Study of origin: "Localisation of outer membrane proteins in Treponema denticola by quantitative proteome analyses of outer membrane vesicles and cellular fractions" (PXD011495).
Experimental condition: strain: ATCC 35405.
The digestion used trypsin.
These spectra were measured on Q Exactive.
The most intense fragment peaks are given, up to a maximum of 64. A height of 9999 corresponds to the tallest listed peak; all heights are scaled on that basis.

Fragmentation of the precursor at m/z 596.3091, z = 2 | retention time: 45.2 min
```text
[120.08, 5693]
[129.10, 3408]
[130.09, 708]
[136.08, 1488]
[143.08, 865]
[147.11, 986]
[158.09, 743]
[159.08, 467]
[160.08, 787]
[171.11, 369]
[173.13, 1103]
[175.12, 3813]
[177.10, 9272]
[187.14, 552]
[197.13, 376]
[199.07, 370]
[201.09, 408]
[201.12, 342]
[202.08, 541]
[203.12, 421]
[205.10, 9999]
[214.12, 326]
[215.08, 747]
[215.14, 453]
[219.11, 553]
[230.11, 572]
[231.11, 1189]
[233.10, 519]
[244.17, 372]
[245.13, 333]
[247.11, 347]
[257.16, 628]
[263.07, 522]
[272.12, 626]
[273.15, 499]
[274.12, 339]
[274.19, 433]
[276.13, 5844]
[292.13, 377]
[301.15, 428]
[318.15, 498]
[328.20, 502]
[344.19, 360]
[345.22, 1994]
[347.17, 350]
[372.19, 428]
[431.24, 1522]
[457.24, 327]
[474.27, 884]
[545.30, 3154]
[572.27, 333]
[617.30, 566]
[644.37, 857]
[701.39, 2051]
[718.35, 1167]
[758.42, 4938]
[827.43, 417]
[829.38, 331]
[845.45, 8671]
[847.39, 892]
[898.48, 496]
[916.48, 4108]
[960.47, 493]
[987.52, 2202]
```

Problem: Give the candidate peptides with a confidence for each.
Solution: GFAASGGVAEAVR
ID confidence: confident

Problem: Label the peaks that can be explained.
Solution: y1 175.12, y2 274.19, y3 345.22, y4 474.27, y5 545.30, y6 644.37, y7 701.39, y8 758.42, y9 845.45, y10 916.48, y11 987.52, b2 205.10, b3 276.13, b4 347.17, b9 718.35, b10 847.39, y1-NH3 158.09, y2-NH3 257.16, y3-NH3 328.20, y4-NH3 457.24, y9-H2O 827.43, y10-H2O 898.48, b10-H2O 829.38, a2 177.10, int. AA 143.08, int. AS 159.08, int. VA 171.11, int. AE 201.09, int. SGG 202.08, int. GGV 214.12, int. FA 219.11, int. AAS 230.11, int. AEA 272.12, int. SGGV 301.15, imm F 120.08